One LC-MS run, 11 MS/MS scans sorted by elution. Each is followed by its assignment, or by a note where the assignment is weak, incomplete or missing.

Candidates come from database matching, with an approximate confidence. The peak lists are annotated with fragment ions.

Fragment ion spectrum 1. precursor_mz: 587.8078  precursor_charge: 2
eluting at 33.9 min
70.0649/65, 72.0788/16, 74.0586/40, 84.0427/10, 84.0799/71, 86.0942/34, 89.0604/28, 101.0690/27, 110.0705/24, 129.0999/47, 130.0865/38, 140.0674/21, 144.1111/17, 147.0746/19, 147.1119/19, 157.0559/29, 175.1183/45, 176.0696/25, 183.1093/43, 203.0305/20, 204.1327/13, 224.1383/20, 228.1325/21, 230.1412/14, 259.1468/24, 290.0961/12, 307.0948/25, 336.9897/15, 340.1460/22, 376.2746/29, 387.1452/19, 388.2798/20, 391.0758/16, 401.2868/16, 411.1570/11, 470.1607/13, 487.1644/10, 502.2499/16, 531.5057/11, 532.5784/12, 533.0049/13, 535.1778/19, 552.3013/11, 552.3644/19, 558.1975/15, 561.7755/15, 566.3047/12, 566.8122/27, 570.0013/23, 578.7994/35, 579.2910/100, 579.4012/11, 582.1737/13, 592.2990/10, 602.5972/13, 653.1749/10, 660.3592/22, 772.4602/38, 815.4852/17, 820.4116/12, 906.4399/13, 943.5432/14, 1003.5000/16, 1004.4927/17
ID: no peptide assigned

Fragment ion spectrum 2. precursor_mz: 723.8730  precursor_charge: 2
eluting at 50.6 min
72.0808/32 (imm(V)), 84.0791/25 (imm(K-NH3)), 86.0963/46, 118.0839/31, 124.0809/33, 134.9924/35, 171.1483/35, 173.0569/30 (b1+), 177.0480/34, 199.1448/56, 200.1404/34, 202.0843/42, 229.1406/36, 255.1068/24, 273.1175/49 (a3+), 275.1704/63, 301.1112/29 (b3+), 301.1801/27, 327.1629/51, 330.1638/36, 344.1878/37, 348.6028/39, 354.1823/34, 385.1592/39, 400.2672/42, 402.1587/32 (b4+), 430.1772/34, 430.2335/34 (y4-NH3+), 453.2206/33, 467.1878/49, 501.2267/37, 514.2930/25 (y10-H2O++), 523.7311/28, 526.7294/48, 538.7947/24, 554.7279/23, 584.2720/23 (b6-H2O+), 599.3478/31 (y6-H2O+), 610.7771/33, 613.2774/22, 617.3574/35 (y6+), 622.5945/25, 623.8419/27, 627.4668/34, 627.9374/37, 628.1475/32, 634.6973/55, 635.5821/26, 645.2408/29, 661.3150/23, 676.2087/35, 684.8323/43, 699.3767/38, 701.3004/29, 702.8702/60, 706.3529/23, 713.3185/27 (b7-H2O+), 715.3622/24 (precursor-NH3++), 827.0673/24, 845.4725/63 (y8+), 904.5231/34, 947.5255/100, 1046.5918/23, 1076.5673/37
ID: (carb)-EAGTTVEVVAAQTK 35%; something else 65%

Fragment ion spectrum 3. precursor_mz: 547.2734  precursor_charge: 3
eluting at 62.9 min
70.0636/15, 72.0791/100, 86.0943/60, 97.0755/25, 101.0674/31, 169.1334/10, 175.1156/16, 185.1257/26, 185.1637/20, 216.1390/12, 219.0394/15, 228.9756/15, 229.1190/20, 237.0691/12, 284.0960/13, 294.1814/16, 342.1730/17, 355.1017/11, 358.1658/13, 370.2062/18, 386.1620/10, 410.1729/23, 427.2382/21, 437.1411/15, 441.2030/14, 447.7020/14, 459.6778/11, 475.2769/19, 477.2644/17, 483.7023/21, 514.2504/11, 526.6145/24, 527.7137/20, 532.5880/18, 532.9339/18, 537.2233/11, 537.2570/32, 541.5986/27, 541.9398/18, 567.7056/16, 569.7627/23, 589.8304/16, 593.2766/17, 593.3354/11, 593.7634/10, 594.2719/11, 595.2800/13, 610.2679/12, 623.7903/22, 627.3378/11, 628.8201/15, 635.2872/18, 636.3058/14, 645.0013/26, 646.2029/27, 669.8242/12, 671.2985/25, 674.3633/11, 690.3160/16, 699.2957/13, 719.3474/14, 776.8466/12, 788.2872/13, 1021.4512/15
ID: unknown

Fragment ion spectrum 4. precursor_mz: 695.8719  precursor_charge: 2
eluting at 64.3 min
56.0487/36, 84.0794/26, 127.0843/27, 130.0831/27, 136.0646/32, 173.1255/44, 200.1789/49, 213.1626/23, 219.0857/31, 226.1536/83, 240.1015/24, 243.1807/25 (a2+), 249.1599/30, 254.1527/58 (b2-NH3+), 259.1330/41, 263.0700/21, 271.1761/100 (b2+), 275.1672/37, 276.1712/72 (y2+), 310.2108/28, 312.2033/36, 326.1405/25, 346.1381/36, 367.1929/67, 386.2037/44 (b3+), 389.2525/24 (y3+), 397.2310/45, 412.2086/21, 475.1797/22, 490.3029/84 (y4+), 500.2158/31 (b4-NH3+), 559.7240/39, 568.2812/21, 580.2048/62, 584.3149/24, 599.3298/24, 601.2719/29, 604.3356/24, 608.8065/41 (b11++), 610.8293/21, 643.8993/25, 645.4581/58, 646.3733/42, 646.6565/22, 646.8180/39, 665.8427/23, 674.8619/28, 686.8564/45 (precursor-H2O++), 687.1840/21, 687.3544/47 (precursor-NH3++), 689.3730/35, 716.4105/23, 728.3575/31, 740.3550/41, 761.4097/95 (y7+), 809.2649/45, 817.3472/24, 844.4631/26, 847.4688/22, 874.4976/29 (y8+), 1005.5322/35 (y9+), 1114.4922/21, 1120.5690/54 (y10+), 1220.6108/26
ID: K(carb)VDMLDGVTITR 90%
Protein: 60S ribosomal protein L9 (L484_000672, W9SMP3) | Location: 128-139

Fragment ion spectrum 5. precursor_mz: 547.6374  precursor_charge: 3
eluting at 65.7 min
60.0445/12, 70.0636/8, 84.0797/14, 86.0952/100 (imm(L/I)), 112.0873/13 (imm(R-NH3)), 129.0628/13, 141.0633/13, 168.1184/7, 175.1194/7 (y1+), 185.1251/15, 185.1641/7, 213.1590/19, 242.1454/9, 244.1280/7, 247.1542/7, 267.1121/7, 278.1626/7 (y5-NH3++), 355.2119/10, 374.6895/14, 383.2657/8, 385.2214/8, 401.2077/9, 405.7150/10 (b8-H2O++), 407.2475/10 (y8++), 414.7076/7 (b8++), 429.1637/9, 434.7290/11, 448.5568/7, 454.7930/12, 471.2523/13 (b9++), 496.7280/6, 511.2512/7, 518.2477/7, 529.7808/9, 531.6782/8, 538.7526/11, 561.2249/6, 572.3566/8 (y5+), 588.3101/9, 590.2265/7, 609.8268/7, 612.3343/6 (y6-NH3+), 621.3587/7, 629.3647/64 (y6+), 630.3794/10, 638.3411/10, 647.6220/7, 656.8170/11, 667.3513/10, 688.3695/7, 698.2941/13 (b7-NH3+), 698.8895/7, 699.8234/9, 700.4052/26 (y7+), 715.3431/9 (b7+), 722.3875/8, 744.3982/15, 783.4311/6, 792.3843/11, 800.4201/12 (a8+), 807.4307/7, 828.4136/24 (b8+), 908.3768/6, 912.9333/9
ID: QATK(carb)DAGIIAGLNVAR 30%; (carb)-QATKDAGIIAGLNVAR 5%; something else 65%
The peaks do not settle the modification site.

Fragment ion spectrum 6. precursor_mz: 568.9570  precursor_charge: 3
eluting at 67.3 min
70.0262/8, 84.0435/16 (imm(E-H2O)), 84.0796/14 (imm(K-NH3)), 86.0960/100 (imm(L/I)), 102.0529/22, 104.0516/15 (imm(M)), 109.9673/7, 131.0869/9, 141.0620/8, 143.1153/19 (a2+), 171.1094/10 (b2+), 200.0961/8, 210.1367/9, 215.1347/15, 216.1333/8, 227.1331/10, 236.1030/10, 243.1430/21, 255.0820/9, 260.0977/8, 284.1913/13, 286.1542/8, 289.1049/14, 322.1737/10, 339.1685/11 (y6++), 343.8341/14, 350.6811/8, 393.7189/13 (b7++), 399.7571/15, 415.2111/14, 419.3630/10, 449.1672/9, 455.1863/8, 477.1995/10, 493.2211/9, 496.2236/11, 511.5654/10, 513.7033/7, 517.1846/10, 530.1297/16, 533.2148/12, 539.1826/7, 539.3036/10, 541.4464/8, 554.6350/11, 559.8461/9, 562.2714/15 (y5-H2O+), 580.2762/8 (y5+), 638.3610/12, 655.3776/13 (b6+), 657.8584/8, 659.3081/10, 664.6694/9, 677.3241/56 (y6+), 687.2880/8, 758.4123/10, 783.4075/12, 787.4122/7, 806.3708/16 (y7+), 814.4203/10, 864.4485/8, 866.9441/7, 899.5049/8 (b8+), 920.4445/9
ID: VAAK(carb)LEMLEPC(cam)SSVK 30%; (carb)-VAAKLEMLEPC(cam)SSVK 5%; something else 65%
The peaks do not settle the modification site.

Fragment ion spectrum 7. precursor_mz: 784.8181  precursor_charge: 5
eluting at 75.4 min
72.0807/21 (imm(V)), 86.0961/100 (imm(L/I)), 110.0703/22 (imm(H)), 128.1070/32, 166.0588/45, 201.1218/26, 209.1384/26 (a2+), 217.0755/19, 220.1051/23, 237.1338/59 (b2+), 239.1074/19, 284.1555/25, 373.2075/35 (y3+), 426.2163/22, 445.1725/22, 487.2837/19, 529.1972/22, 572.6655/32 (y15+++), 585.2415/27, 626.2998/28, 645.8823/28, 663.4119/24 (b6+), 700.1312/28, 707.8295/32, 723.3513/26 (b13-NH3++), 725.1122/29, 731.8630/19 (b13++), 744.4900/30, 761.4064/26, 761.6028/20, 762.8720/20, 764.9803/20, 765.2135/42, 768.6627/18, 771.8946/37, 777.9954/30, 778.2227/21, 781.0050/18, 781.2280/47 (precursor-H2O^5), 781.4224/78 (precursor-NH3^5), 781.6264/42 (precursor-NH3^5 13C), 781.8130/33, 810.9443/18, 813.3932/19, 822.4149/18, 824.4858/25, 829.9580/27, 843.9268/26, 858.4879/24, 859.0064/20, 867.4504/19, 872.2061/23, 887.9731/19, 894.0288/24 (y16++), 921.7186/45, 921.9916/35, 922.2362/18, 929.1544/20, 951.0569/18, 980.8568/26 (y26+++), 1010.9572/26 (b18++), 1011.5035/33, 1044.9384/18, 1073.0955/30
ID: VHTVLISTQ(deam)HDETVTNDEIAADLKEHVIKPVIPEK 35%; VHTVLISTQHDETVTN(deam)DEIAADLKEHVIKPVIPEK 5%; something else 60%
The peaks do not settle the modification site.

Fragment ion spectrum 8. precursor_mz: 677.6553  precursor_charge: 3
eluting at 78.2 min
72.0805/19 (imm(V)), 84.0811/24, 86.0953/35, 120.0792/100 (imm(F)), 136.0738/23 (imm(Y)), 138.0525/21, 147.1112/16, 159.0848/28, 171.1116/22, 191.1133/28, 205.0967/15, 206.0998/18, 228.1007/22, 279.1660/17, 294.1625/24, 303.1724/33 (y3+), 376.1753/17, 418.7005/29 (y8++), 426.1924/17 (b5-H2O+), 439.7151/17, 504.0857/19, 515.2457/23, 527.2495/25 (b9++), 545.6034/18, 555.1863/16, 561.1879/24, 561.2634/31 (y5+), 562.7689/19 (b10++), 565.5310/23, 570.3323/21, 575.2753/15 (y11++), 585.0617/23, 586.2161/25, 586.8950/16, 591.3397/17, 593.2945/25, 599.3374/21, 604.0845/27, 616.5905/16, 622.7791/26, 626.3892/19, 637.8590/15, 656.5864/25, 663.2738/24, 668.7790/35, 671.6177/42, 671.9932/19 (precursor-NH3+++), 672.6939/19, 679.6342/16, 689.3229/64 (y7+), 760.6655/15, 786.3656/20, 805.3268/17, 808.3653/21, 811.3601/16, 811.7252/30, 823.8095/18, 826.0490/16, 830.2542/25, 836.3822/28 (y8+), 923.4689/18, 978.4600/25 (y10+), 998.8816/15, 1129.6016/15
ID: ASDAVQFYK(carb)AAFGAEEAGR 30%; something else 70%

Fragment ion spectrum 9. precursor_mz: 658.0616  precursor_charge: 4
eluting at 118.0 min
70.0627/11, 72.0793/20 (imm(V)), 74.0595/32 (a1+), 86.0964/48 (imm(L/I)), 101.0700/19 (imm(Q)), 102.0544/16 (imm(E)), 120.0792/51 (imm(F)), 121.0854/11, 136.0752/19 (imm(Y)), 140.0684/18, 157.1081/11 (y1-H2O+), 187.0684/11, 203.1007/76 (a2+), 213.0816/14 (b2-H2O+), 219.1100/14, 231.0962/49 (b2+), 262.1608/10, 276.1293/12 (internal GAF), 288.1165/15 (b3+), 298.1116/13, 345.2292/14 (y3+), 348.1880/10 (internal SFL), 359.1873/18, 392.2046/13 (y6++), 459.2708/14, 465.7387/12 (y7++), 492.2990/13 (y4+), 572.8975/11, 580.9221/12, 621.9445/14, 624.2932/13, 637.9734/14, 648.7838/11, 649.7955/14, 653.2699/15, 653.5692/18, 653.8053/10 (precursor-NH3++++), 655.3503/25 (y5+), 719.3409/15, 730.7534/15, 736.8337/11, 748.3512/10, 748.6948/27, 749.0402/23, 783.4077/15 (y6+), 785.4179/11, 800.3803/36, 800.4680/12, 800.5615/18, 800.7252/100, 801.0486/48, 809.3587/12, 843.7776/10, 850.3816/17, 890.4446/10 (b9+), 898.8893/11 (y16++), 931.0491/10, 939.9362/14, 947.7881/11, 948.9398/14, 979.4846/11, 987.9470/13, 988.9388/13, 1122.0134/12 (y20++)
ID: TEGVSFLVGDLEASQGAFQYFGLR and a calcium ion in place of two protons (+37.947 Da), position not fixed by the fragments 40%; something else 60%

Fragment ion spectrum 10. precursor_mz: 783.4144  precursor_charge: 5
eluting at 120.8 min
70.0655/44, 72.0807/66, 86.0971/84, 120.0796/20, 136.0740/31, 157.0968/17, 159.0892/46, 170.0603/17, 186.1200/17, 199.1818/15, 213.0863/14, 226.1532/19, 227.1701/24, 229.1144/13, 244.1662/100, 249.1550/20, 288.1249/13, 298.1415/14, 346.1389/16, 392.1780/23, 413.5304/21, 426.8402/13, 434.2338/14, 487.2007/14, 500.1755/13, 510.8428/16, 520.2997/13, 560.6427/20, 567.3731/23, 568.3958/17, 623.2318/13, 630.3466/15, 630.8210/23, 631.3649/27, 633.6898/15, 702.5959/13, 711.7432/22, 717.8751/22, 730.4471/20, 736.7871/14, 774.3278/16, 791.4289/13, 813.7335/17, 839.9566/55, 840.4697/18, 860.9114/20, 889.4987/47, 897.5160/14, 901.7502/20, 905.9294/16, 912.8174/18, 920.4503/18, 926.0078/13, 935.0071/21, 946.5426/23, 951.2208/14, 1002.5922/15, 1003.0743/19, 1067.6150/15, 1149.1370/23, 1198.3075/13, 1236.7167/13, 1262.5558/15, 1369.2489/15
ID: not identified

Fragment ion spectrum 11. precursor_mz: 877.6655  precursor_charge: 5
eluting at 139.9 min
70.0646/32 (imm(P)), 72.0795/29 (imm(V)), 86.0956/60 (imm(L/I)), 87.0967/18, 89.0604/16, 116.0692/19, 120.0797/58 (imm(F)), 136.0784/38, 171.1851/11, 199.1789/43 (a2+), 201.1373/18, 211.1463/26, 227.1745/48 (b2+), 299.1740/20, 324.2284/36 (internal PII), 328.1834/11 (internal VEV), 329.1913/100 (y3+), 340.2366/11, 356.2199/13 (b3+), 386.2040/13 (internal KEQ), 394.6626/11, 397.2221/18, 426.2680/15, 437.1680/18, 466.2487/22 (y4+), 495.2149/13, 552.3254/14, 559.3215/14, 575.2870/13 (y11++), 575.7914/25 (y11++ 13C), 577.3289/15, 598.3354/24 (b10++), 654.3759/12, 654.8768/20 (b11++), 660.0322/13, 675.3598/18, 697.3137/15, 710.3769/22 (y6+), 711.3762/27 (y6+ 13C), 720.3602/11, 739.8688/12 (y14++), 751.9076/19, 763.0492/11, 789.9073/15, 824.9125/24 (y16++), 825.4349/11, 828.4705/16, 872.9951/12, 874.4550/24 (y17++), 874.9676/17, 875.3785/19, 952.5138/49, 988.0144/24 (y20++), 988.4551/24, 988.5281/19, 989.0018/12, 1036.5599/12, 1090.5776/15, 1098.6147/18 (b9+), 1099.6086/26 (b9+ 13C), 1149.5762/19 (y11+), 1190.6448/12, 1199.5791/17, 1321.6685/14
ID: LLEPIKEQFPIISYADFYQLAGVVAVEVTGGPEVPFHPGR isolated at M+1 55%; LLEPIKEQFPIISYADFYQ(deam)LAGVVAVEVTGGPEVPFHPGR 30%; something else 15%
Deamidation and a 13C precursor both add about 1 Da.
Protein: L-ascorbate peroxidase (APX, A0A2P1EDR3) | Location: 80-119

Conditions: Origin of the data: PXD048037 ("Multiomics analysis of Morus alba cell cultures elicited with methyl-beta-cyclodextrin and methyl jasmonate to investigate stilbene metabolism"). The sample derives from Morus alba. Peptides were produced with trypsin as the protease. Run on 6550 iFunnel Q-TOF LC/MS, fragmented with CID.